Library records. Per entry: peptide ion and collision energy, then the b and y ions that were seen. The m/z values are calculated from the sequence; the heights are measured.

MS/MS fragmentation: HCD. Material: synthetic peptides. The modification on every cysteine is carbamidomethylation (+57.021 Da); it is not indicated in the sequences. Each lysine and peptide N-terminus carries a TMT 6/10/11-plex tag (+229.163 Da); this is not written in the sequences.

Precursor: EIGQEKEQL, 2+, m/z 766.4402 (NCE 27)
359.213 / 58 = b1, 472.297 / 52 = b2, 529.318 / 12 = b3,
572.342 / 29 = b6 2+, 636.864 / 71 = b7 2+, 700.893 / 100 = b8 2+,
746.461 / 38 = y4, 786.419 / 26 = b5, 875.504 / 12 = y5,
1003.562 / 13 = y6, 1060.584 / 36 = y7, 1173.668 / 35 = y8

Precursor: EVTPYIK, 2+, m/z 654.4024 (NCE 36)
359.213 / 68 = b1, 375.242 / 2 = y4 2+, 376.276 / 52 = y1,
458.281 / 52 = b2, 489.360 / 22 = y2, 559.329 / 67 = b3,
652.423 / 10 = y3, 656.382 / 2 = b4, 749.476 / 100 = y4,
819.445 / 19 = b5, 850.524 / 32 = y5, 932.529 / 15 = b6,
949.592 / 21 = y6

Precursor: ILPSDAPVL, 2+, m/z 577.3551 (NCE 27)
132.102 / 1 = y1, 231.170 / 2 = y2, 328.223 / 34 = y3,
343.254 / 1 = b1, 399.260 / 2 = y4, 456.338 / 9 = b2,
755.450 / 26 = b5, 826.487 / 100 = b6, 1022.608 / 4 = b8

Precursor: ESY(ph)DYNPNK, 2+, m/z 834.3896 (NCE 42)
359.213 / 50 = b1, 376.276 / 54 = y1, 446.245 / 24 = b2,
490.319 / 15 = y2, 587.371 / 100 = y3, 689.274 / 6 = b3,
701.414 / 18 = y4, 804.301 / 57 = b4, 864.478 / 13 = y5,
967.365 / 12 = b5, 979.505 / 4 = y6, 1081.408 / 23 = b6

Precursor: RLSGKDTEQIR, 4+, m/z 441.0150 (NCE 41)
175.119 / 100 = y1, 193.639 / 15 = b1 2+, 288.203 / 15 = y2,
293.697 / 4 = b3 2+, 334.227 / 8 = b5 3+, 372.569 / 79 = b6 3+,
386.271 / 4 = b1, 406.252 / 9 = b7 3+, 416.262 / 30 = y3,
449.266 / 29 = b8 3+, 491.952 / 15 = b9 3+, 545.304 / 21 = y4,
558.351 / 8 = b6 2+, 588.333 / 7 = y8 2+, 631.849 / 12 = y9 2+,
643.409 / 19 = b4, 646.352 / 42 = y5, 673.396 / 9 = b8 2+,
688.391 / 7 = y10 2+, 761.379 / 18 = y6